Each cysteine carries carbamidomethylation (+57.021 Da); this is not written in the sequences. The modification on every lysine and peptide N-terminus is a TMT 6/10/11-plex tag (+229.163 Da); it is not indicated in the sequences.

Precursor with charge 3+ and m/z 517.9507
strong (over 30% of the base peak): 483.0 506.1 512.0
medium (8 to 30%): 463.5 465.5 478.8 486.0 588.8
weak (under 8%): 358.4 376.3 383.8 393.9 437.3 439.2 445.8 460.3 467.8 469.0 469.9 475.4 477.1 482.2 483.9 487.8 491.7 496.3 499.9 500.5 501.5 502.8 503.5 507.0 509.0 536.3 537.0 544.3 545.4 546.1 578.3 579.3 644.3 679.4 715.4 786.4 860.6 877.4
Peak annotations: y1 (376.3), y2 (463.5), y3 (578.3), b2 (486.0), b6 (786.4), b6++ (393.9), b7++ (437.3), b8++ (487.8), b8-H2O++ (478.8), b9-H2O++ (536.3), b10++ or y10-H2O++ (588.8), precursor-H2O+++ (512.0), y3 isotope (579.3)
Rank 1: QQSAAASTDSK
Assignment confidence: high
Molecular formula: C58[13C]8H112N16[15N]2O24
Explained intensity: 32%
Bond coverage: 6 of 10
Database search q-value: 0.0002
From protein: Aminoacyl tRNA synthase complex-interacting multifunctional protein 1 (Aimp1, P31230)
Position in protein: 136-146
Observed mass: 1550.830 Da

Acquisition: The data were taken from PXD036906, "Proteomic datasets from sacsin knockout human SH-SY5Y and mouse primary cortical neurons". The sample was obtained from Mus musculus. Protease: trypsin. Spectra were acquired by CID fragmentation. Fragment m/z values are accurate only to about 0.5.